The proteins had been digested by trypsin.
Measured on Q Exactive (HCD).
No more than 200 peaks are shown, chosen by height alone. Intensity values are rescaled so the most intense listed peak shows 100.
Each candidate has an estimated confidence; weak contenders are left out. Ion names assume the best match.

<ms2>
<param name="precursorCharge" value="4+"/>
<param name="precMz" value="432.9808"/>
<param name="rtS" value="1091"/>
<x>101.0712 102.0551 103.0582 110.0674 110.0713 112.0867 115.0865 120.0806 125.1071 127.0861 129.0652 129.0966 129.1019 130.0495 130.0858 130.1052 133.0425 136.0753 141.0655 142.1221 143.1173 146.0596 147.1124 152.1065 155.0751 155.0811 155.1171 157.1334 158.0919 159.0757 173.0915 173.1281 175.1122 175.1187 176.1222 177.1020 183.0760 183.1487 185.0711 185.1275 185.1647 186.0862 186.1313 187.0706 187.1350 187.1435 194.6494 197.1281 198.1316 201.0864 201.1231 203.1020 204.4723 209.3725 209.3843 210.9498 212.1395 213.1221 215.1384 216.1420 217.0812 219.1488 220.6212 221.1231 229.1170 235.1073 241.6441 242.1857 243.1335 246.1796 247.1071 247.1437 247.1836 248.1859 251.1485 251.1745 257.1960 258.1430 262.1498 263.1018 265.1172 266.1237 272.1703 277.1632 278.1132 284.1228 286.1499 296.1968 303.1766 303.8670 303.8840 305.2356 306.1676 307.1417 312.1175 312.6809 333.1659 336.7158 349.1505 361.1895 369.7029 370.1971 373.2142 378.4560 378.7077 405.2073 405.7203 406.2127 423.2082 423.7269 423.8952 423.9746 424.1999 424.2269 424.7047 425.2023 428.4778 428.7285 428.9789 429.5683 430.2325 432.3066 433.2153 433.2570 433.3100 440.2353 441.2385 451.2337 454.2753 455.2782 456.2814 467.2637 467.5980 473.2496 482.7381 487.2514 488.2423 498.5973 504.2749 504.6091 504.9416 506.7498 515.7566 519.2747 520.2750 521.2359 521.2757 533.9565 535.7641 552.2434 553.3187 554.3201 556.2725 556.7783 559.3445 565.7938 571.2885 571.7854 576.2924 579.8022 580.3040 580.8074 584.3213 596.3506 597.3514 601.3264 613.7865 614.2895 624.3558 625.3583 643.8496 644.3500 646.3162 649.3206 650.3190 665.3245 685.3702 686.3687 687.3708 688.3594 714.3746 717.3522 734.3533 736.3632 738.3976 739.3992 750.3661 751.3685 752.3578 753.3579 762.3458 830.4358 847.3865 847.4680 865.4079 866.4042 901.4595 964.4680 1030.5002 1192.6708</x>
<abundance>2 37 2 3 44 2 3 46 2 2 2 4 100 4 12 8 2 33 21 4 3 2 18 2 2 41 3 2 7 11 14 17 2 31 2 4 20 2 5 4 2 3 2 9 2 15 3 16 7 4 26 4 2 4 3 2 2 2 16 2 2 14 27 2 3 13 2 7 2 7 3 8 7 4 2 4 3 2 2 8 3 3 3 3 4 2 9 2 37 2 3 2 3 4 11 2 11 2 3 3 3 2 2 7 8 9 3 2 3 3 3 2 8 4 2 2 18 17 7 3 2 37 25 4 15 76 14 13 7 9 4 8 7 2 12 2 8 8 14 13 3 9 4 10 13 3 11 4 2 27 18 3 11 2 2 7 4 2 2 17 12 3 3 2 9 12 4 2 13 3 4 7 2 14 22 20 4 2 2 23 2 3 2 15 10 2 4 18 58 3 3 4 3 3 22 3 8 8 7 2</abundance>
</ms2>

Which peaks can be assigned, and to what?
{"175.1187": "y1", "303.1766": "y2", "440.2353": "y3", "220.6212": "y3^2+", "553.3187": "y4", "277.1632": "y4^2+", "624.3558": "y5", "312.6809": "y5^2+", "738.3976": "y6", "369.7029": "y6^2+", "901.4595": "y7", "451.2337": "y7^2+", "1030.5002": "y8", "515.7566": "y8^2+", "579.8022": "y9^2+", "643.8496": "y10^2+", "429.5683": "y10^3+", "467.2637": "y11^3+", "533.9565": "y13^3+", "201.0864": "b2", "158.0919": "y1-NH3", "286.1499": "y2-NH3", "423.2082": "y3-NH3", "361.1895": "y6-NH3^2+", "506.7498": "y8-H2O^2+", "571.2885": "y9-NH3^2+", "183.0760": "b2-H2O", "312.1175": "b3-H2O", "405.7203": "b7-H2O^2+", "487.2514": "b8-H2O^2+", "102.0551": "a1", "173.0915": "a2", "428.4778": "prec-H2O^4+", "349.1505": "YNA internal", "101.0712": "immonium Q", "110.0713": "immonium H", "112.0867": "immonium R-NH3", "136.0753": "immonium Y", "103.0582": "a1 isotope", "176.1222": "y1 isotope", "221.1231": "y3^2+ isotope", "428.7285": "prec-H2O^4+ isotope", "428.9789": "prec-H2O^4+ 2nd isotope", "441.2385": "y3 isotope", "467.5980": "y11^3+ isotope", "554.3201": "y4 isotope", "571.7854": "y9-NH3^2+ isotope", "580.3040": "y9^2+ isotope", "580.8074": "y9^2+ 2nd isotope", "625.3583": "y5 isotope", "644.3500": "y10^2+ isotope", "739.3992": "y6 isotope"}

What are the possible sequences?
EAELKKEYNALHQR
Estimated probability: 99%

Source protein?
C-Jun-amino-terminal kinase-interacting protein 4 (SPAG9, O60271), residues 149 to 162.